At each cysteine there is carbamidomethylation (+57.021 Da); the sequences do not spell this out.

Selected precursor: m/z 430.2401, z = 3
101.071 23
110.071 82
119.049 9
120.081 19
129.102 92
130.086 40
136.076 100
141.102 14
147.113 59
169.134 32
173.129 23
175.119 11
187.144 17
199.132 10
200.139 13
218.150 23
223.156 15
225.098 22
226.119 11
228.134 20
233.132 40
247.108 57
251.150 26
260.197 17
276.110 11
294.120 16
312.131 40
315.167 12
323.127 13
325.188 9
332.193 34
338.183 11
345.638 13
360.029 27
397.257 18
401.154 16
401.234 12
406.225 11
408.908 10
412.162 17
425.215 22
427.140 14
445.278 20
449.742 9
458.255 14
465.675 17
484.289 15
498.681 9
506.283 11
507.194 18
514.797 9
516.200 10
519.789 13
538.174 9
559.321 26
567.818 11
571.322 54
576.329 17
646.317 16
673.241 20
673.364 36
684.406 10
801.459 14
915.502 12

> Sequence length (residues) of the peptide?
Number of residues: 11.

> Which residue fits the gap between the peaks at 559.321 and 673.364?
The residue matching the gap of 114.043 is asparagine (N), residue mass 114.043.

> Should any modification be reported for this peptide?
Yes. Modification(s): oxidation on M1.

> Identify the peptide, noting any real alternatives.
M[Oxidation]LLNKNNLNAK
How sure: 0.99

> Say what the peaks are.
- y1, 147.113
- y2, 218.150
- y3, 332.193
- y4, 445.278
- y5, 559.321
- y6, 673.364
- y7, 801.459
- y7^2, 401.234
- y8, 915.502
- y8^2, 458.255
- y9^2, 514.797
- y1-H2O, 129.102
- y1-NH3, 130.086
- y2-H2O, 200.139
- y3-NH3, 315.167
- y8-NH3^2, 449.742
- y9-NH3^2, 506.283
- a2, 233.132
- precursor-CH4SO^3, 408.908

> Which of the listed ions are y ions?
y1, y2, y3, y4, y5, y6, y7, y8 and y9.

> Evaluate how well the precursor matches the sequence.
The m/z should be 430.2396 in theory, so the error is +1.2 ppm.